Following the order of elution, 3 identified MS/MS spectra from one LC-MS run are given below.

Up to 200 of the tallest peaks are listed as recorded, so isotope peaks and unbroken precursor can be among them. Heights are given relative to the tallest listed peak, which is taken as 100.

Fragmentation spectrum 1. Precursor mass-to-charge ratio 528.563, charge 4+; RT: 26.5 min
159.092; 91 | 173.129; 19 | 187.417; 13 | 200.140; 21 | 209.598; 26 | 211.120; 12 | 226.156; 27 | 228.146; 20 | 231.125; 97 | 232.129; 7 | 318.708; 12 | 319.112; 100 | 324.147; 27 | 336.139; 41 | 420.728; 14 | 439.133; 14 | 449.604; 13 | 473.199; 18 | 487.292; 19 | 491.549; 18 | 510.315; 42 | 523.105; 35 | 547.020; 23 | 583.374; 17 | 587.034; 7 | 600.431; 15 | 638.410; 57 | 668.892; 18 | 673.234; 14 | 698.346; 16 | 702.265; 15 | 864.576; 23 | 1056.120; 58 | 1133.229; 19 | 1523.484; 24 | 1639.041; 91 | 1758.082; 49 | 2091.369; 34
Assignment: ARGPKKHLKRVAAPKHWM, 0.90
Modifications: none
Matched intensity: 51%
Peak labels: 336.139 -> y2+ +WM | 473.199 -> y3+ +H | 698.346 -> y5+ +PK | 668.892 -> y11++ | 228.146 -> b2+ +AR | 510.315 -> b5+ +GPK | 638.410 -> b6+ +K | 1639.041 -> b15+ | 547.020 -> b15+++ | 211.120 -> b2-NH3+ | 1758.082 -> b16-H2O+ | 1056.120 -> prec++ | 226.156 -> internal PK | 324.147 -> internal HW | 159.092 -> immonium W

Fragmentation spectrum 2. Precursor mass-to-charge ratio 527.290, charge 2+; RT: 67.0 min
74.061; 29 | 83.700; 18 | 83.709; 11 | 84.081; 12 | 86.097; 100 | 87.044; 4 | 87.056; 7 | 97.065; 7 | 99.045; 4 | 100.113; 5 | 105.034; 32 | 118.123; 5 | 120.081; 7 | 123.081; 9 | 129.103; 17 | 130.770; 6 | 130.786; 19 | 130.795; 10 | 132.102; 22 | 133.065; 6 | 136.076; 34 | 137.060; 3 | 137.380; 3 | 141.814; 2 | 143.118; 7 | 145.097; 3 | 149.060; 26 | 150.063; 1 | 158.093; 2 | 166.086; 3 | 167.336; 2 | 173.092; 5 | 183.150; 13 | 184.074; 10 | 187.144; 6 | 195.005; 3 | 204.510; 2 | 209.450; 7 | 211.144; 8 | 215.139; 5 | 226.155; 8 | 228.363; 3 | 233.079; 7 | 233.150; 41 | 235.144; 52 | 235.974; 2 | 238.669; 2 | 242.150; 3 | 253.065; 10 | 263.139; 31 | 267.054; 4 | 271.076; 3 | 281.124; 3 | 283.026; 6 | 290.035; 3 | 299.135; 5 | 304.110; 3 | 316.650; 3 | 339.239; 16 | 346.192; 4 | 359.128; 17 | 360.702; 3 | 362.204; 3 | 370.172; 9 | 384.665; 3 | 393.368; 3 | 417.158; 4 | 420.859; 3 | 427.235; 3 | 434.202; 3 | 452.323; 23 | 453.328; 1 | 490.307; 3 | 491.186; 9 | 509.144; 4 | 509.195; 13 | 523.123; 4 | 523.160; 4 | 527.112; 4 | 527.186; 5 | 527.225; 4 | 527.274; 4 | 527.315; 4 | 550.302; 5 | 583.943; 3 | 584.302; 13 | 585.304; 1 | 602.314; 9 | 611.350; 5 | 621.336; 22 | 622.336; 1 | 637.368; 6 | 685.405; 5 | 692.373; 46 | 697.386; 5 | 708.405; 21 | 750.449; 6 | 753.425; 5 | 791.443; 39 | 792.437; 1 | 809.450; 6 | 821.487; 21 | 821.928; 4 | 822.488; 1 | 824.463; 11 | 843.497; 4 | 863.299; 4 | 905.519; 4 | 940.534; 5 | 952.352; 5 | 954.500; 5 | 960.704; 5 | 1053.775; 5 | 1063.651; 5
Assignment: VYVAAVREF, 0.99
Modifications: none
Matched intensity: 23%
Peak labels: 166.086 -> y1+ +F | 550.302 -> y4+ +VRE | 621.336 -> y5+ +A | 692.373 -> y6+ +A | 791.443 -> y7+ +V | 954.500 -> y8+ +Y | 263.139 -> b2+ +VY | 362.204 -> b3+ +V | 434.202 -> y3-NH3+ | 235.144 -> a2+ | 242.150 -> internal VAA | 120.081 -> immonium F | 136.076 -> immonium Y | 622.336 -> y5+ isotope
Apparently also in the isolation window: LPKIPSNATL, 2+, precursor 527.32. Ions: 132.102 -> y1+ | 211.144 -> b2+ | 233.150 -> y2+ | 339.239 -> b3+ | 452.323 -> b4+ | 602.314 -> y6+ | 750.449 -> b7+ | 821.487 -> b8+ | 843.497 -> y8+

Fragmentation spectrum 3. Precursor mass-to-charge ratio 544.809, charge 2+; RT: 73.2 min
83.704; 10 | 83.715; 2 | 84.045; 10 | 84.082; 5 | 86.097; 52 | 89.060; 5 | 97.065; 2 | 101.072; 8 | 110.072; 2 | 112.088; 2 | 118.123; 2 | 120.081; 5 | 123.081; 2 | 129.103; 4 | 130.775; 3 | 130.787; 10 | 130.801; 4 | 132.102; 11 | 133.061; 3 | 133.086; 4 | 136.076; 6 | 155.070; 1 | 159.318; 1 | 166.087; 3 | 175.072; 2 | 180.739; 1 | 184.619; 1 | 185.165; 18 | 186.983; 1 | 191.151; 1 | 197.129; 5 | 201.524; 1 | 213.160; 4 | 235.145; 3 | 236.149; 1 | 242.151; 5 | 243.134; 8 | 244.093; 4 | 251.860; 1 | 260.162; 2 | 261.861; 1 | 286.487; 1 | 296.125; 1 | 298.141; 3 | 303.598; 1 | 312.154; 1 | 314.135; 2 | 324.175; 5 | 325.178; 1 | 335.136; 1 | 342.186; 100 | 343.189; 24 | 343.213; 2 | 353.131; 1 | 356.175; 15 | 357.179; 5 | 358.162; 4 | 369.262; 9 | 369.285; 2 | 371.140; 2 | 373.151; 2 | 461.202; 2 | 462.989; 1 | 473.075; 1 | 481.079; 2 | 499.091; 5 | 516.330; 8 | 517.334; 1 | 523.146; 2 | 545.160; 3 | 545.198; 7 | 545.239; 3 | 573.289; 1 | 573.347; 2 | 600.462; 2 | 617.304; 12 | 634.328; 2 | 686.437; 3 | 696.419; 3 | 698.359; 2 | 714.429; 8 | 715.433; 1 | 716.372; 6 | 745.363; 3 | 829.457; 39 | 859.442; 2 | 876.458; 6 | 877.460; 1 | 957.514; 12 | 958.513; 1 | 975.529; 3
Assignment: IVRFPTDQL, 0.99
Modifications: none
Matched intensity: 43%
Peak labels: 132.102 -> y1+ +L | 260.162 -> y2+ +Q | 573.289 -> y5+ +PTD | 876.458 -> y7+ +RF | 975.529 -> y8+ +V | 213.160 -> b2+ +IV | 369.262 -> b3+ +R | 516.330 -> b4+ +F | 714.429 -> b6+ +PT | 829.457 -> b7+ +D | 957.514 -> b8+ +Q | 242.151 -> y2-H2O+ | 243.134 -> y2-NH3+ | 357.179 -> y3-H2O+ | 358.162 -> y3-NH3+ | 696.419 -> b6-H2O+ | 185.165 -> a2+ | 686.437 -> a6+ | 296.125 -> internal PTD-H2O | 314.135 -> internal PTD | 461.202 -> internal FPTD | 84.045 -> immonium Q-NH3 | 86.097 -> immonium L/I | 101.072 -> immonium Q | 112.088 -> immonium R-NH3 | 120.081 -> immonium F | 517.334 -> b4+ isotope | 715.433 -> b6+ isotope | 877.460 -> y7+ isotope | 958.513 -> b8+ isotope

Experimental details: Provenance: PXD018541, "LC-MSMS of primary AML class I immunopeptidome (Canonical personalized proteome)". Taxon: Homo sapiens. Recorded for this sample: material: leukemic blasts; clinical group: acute myeloid leukemia; extract: MHC class I peptides. The peptides went into the measurement without being digested by a protease. MS instrument: Q Exactive HF.